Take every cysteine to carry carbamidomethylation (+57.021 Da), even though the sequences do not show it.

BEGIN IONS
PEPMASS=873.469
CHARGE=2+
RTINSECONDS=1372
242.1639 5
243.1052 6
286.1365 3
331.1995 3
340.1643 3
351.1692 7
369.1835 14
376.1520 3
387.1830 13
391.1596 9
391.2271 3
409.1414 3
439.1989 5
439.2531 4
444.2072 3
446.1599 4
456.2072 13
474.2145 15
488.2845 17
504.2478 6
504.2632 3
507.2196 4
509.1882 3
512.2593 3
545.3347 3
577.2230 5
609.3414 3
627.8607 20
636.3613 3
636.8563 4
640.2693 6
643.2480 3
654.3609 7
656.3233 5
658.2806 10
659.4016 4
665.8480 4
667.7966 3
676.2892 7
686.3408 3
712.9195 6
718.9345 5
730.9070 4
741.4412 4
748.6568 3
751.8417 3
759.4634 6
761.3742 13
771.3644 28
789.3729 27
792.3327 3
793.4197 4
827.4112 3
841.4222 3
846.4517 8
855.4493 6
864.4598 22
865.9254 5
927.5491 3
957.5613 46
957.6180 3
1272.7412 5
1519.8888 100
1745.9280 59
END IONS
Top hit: EGVTSW[+15.9949]LPTTLTLSPK
Estimated probability: 0.90
Modifications: oxidation on W6
Formula: C79H128N18O26
Calculated mass: 1744.9247 Da
Bonds covered: 8 of 15
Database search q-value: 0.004
Source protein: N-acetylglucosamine-6-phosphate deacetylase (Amuc_0948, B2UQP5)
Position in protein: 88-103
Taxon: Akkermansia muciniphila
Precursor neutral mass: 1744.923 Da
Order taken from the database: E1-V3, P8-T9, T10-L11, T12-L13, S14-K16
Matched peaks:
- parent, 1745.9280
- y9, 957.5613
- b7-H2O, 771.3644
- b7, 789.3729
- parent-H2O²⁺, 864.4598
- y11-H2O²⁺, 627.8607
- b5, 474.2145
- b4-H2O, 369.1835
- b4, 387.1830
- b5-H2O, 456.2072
- b6-H2O, 658.2806
- TSW[+15.9949] internal, 391.1596
- b6, 676.2892
- y7, 759.4634
- y11, 1272.7412
- y7-H2O, 741.4412
- y11²⁺, 636.8563
- y13²⁺, 730.9070
- y3, 331.1995
- y5, 545.3347
- b3, 286.1365

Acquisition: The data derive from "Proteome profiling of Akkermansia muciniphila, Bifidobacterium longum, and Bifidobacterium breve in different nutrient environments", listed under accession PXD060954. Origin (species): Akkermansia muciniphila ATCC BAA-835. Sample conditions: strain: ATCC BAA-835; treatment: monoculture; medium: BHI base medium; material: cell pellet; time: 24 h. The peptides come from proteins digested with trypsin. The mass spectrometer was timsTOF Pro.